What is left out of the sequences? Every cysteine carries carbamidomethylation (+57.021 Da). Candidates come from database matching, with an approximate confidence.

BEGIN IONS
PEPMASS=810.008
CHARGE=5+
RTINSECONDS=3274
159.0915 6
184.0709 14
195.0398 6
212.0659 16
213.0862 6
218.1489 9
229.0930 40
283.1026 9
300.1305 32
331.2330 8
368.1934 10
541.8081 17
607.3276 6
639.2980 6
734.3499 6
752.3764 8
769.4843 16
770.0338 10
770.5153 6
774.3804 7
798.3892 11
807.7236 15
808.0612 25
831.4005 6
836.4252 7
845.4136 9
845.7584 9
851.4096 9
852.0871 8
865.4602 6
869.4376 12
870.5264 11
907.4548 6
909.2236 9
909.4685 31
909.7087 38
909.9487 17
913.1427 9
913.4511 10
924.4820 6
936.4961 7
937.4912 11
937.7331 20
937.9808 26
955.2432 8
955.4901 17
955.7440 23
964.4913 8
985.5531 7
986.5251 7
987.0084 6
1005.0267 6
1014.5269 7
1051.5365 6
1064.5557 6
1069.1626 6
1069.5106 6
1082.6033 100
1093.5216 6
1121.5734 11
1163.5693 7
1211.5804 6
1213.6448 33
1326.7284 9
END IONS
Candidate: NNAITMNHHLYTEAWNKDKTTVHIMPDTPEVILAK 0.90
Molecular formula: C179H281N49O54S2
Theoretical neutral mass: 4045.0190 Da
Matched intensity: 40%
Cleavages seen: 11 of 34
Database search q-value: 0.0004
Protein match: Nebulin (Neb, A0A571BF58)
Protein positions: 2708-2742
Measured neutral mass: 4045.004 Da
Order not fixed by the main ion series: I4-Y11, T12-H23, P29-I32, A34-K35
Peak labels:
y2 218.1489
y3 331.2330
y7 769.4843
y8 870.5264
y9 985.5531
y10 1082.6033
y10^2 541.8081
y11 1213.6448
y11^2 607.3276
y12 1326.7284
y24^3 913.1427
b2 229.0930
b3 300.1305
b2-NH3 212.0659
b3-NH3 283.1026
internal PDTPEV 639.2980
imm(W) 159.0915

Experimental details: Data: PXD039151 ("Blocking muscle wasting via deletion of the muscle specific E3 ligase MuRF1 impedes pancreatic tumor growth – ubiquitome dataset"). Origin (species): Mus musculus. Sample conditions: material: tibialis anterior muscle (pooled); extract: diGly (K-ε-GG) ubiquitin remnant peptide enrichment. Cleavage enzyme: trypsin. Instrument = Orbitrap Fusion Lumos; fragmentation = HCD.